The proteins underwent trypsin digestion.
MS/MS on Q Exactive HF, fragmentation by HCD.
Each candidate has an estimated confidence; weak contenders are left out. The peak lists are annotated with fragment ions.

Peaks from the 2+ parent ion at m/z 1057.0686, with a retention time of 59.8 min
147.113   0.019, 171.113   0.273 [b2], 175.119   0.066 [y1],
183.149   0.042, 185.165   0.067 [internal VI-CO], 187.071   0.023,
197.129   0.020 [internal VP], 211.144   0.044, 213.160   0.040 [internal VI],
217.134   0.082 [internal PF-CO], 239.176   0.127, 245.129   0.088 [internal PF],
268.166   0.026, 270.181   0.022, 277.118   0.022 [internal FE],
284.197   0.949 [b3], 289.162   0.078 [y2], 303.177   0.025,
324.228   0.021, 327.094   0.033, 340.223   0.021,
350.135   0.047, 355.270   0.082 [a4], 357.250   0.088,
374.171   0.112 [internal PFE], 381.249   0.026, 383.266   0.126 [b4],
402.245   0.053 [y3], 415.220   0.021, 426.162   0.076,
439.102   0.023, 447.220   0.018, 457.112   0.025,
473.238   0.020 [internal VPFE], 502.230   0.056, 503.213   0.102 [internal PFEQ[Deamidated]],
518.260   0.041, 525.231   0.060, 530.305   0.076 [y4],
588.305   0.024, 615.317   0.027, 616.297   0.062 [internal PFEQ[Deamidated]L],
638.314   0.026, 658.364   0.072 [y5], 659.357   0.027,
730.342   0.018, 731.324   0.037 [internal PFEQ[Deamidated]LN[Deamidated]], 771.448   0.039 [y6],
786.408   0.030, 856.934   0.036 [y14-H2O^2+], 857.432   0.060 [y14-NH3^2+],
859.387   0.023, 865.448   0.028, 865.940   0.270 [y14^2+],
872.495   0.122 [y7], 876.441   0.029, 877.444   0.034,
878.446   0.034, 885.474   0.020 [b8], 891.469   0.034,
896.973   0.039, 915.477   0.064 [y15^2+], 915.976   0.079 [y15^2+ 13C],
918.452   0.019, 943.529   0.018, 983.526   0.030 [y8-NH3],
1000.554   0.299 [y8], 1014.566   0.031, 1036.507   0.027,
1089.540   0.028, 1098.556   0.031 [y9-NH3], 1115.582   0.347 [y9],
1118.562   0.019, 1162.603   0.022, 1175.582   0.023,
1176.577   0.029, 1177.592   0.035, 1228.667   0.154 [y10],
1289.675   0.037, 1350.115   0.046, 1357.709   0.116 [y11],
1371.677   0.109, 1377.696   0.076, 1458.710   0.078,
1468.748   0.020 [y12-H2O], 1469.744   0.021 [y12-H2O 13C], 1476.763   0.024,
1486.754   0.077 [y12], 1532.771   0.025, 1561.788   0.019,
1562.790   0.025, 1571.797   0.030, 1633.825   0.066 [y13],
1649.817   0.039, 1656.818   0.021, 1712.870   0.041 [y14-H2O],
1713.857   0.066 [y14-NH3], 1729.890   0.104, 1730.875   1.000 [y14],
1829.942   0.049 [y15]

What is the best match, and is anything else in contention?
AVIVPFEQ[Deamidated]LN[Deamidated]QTLQQINR, probability 99%

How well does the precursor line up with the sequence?
The error is +0.5 ppm, given a calculated m/z of 1057.0680.

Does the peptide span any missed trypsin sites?
No.

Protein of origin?
Phycobilisome 32.1 kDa linker polypeptide, phycocyanin-associated, rod 1 (cpcC1, P73203), residues 260 to 277.